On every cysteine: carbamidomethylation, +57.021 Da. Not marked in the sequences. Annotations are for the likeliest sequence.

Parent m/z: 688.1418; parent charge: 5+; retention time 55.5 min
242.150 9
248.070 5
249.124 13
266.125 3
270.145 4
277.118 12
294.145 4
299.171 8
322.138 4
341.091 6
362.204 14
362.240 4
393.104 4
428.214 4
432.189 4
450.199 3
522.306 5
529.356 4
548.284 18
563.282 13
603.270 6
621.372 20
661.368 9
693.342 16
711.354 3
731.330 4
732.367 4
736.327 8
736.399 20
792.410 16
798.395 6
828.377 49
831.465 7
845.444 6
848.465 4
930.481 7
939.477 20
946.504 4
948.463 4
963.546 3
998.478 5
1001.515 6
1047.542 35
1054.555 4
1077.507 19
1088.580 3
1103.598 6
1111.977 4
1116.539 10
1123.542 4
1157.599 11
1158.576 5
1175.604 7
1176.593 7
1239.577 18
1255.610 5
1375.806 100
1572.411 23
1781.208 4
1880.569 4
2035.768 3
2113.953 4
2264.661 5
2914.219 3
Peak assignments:
  522.306 y4
  621.372 y5 +V
  736.399 y6 +D
  930.481 y8 +GH
  1001.515 y9 +A
  1116.539 y10 +D
  299.171 b3 +GIQ
Likeliest peptide: GIQSCLSWIHQTDGRVPSNAIDAGHDVYIAR, probability 60%; something unlisted, probability 40%
Precursor neutral mass: 3435.673 Da

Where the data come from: The origin of the sample is Schistosoma mansoni. Conditions of this sample: material: esophageal fragment; time: adult, 45 days after mouse infection. Proteolysis: trypsin.